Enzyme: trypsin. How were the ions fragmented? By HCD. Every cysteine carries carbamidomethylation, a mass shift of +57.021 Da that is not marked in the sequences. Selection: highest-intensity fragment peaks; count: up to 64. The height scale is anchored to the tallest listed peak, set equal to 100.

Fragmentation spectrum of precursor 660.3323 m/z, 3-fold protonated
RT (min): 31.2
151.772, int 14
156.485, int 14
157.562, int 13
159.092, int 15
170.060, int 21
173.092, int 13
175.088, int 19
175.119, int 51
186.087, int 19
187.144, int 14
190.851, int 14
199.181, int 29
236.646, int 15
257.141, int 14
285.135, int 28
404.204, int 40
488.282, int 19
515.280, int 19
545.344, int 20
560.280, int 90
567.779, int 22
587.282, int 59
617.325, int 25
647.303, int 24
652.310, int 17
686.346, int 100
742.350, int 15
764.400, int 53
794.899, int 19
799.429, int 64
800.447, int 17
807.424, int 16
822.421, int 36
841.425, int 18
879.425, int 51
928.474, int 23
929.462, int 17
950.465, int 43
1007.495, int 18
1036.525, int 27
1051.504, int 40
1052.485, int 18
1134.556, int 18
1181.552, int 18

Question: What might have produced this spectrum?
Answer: LRDSDVIETADFEEAIR
Confidence: 0.99

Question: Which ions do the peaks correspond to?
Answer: int. TA = 173.092, y1 = 175.119, b5-H2O++ = 285.135, y4 = 488.282, b5 = 587.282, y5 = 617.325, b6 = 686.346, y6 = 764.400, b7 = 799.429, y7 = 879.425, b8 = 928.474, y8 = 950.465, y9 = 1051.504

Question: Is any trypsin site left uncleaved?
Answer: Yes, 1; the enzyme did not cut after R2.

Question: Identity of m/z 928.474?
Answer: The ion b8 gives the peak at m/z 928.474; it corresponds to the first 8 residues (LRDSDVIE), charge 1+.

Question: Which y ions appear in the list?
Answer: y1, y4, y5, y6, y7, y8 and y9.

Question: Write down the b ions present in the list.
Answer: b5, b6, b7 and b8.